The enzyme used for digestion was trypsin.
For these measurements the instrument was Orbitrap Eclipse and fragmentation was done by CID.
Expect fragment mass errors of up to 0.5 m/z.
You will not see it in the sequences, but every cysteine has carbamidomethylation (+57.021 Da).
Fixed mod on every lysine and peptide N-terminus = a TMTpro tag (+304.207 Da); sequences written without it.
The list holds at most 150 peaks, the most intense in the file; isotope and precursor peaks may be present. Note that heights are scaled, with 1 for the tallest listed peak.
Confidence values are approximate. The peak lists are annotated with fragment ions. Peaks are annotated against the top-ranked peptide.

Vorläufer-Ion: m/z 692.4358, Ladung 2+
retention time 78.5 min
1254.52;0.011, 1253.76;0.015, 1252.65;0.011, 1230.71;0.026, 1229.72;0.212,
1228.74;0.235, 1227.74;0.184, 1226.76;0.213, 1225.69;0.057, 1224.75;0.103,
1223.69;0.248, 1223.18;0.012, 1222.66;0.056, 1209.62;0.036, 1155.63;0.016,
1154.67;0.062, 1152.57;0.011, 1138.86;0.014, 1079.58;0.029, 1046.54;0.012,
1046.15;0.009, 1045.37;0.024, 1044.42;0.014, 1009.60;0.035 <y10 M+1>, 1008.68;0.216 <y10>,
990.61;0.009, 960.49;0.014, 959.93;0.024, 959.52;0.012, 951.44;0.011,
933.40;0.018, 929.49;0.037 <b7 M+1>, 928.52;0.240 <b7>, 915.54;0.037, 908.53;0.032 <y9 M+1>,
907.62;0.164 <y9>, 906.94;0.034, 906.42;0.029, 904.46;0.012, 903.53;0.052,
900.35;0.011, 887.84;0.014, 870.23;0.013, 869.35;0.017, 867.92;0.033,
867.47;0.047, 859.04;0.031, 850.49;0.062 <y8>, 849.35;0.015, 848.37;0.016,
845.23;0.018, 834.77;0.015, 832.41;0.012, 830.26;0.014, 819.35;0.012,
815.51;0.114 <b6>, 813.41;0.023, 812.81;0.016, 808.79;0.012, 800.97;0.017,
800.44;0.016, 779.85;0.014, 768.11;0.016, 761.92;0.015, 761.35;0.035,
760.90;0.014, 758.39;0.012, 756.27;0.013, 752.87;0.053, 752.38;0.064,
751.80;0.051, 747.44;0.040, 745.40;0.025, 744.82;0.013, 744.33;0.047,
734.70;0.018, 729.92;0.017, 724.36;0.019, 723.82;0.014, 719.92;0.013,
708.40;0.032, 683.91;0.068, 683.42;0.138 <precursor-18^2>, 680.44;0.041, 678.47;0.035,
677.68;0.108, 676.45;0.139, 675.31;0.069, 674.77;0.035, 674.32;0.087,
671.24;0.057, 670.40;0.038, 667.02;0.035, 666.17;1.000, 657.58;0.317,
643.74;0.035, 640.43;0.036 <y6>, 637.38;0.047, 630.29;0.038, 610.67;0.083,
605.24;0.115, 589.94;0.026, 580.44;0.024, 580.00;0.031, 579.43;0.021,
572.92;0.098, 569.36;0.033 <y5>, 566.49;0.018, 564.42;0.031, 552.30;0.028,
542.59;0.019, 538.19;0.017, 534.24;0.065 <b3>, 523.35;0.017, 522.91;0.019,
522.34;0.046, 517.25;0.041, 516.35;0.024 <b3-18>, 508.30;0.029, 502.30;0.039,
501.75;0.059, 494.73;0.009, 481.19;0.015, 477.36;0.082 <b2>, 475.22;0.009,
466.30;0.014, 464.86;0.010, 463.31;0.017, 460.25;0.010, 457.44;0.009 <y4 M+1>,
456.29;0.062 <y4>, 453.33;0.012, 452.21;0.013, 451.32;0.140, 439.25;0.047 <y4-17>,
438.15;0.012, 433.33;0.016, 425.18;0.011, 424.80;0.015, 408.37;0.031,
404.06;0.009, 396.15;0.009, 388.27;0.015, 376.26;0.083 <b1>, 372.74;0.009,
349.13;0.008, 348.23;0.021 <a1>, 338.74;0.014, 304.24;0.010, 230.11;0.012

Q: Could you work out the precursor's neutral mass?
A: Using (m/z − 1.00728) × 2, the mass is 1382.857 Da.

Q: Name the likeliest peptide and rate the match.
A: ATGPLALPLAR
Match probability: 99%
Also possible: none found

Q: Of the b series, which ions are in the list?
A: b1, b2, b3, b6 and b7.